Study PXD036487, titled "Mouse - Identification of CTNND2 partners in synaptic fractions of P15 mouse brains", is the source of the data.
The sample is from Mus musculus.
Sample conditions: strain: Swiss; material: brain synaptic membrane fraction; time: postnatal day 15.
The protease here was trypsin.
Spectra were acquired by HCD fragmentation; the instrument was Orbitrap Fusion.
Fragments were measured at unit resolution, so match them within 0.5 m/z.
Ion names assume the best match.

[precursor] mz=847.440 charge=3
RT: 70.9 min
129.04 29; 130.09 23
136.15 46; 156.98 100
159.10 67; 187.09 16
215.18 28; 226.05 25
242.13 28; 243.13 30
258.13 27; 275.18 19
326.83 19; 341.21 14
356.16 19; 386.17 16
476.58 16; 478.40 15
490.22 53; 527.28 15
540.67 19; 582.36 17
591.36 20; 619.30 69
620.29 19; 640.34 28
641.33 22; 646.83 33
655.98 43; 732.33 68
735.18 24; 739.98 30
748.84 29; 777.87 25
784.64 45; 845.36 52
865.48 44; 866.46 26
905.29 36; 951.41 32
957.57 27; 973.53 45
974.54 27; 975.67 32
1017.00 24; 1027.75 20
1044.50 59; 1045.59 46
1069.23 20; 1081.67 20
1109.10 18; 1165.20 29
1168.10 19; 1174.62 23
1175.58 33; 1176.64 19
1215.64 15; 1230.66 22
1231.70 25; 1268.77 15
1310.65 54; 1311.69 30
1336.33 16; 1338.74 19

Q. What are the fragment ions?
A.
m/z 275.18: y2 +QK
m/z 490.22: y4 +SQ
m/z 619.30: y5 +E
m/z 732.33: y6 +L
m/z 845.36: y7 +L
m/z 973.53: y8 +Q
m/z 1044.50: y9 +A
m/z 1230.66: y10 +W
m/z 951.41: y16++
m/z 242.13: b2 +LQ
m/z 527.28: b4 +ER
m/z 640.34: b5 +L
m/z 865.48: b7 +PQ
m/z 540.67: b9++ +SQ
m/z 591.36: b10++ +T
m/z 1310.65: b11 +E
m/z 655.98: b11++
m/z 748.84: b12++ +W
m/z 784.64: b13++ +A
m/z 905.29: b15++ +QL
m/z 129.04: y1-H2O
m/z 258.13: y2-NH3
m/z 386.17: y3-NH3
m/z 582.36: b10-H2O++
m/z 646.83: b11-H2O++
m/z 739.98: b12-H2O++
m/z 1017.00: b17-H2O++
m/z 159.10: immonium W
m/z 620.29: y5 13C
m/z 866.46: b7 13C
m/z 974.54: y8 13C
m/z 1045.59: y9 13C
m/z 1311.69: b11 13C

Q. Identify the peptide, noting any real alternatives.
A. LQERLPQSQTEWAQLLESQQK - high

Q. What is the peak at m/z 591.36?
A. m/z 591.36 is due to b10++, that is, the first 10 residues (LQERLPQSQT), charge 2+.

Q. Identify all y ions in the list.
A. y2, y4, y5, y6, y7, y8, y9, y10 and y16.